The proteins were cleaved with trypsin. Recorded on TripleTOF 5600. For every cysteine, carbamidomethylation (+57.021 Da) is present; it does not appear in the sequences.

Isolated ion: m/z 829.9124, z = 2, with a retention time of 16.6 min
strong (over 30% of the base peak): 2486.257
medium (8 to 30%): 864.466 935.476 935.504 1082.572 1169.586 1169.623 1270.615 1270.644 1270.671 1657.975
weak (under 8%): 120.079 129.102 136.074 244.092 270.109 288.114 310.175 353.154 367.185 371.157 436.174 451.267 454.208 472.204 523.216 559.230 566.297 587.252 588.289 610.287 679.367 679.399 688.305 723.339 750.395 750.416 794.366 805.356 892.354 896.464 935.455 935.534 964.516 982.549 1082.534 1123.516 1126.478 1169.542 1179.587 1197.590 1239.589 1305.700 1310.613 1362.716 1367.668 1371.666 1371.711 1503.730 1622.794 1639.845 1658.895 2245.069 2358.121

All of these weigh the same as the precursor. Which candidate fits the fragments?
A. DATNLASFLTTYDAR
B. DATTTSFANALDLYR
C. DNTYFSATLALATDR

DATTTSFANALDLYR, choice B.

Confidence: almost certain
Fragment assignments: 120.079 = imm. F | 136.074 = imm. Y | 270.109 = b3-H2O | 288.114 = b3 | 371.157 = b4-H2O | 451.267 = y3 | 472.204 = b5-H2O | 559.230 = b6-H2O | 566.297 = y4 | 679.367 = y5 | 750.416 = y6 | 864.466 = y7 | 892.354 = b9-NH3 | 935.504 = y8 | 1082.572 = y9 | 1169.586 = y10 | 1270.644 = y11 | 1371.711 = y12